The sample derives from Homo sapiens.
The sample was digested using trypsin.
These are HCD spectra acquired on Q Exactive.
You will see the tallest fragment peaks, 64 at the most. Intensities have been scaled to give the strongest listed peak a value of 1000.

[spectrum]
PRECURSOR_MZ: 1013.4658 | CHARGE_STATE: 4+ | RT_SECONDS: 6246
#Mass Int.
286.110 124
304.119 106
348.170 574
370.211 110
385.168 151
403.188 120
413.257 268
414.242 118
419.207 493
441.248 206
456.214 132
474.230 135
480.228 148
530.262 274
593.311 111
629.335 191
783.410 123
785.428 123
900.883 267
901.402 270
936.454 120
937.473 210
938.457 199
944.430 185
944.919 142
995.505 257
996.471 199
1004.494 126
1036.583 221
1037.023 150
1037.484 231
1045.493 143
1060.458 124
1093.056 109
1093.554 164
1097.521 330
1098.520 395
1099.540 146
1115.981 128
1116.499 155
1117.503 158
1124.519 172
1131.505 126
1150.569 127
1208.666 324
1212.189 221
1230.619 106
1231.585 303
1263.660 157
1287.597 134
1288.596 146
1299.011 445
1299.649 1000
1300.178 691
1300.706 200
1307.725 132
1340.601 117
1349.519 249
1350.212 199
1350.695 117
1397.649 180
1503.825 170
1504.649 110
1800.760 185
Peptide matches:
- SDTVAPGTGIDLEFDADVQTMSPEASEYETC[Carbamidomethyl]YVTSHK, 0.60
Observed mass: 4049.834 Da
Annotation: y(9) = 1124.519, y(10) = 1287.597, y(15) = 1800.760, y(15)^2 = 900.883, y(16)^2 = 944.430, y(18)^2 = 1060.458, b(3) = 304.119, b(4) = 403.188, b(5) = 474.230, y(19)-17^2 = 1115.981, b(3)-18 = 286.110, b(4)-18 = 385.168, b(5)-18 = 456.214, b(11)-18 = 996.471, y(10) M+1 = 1288.596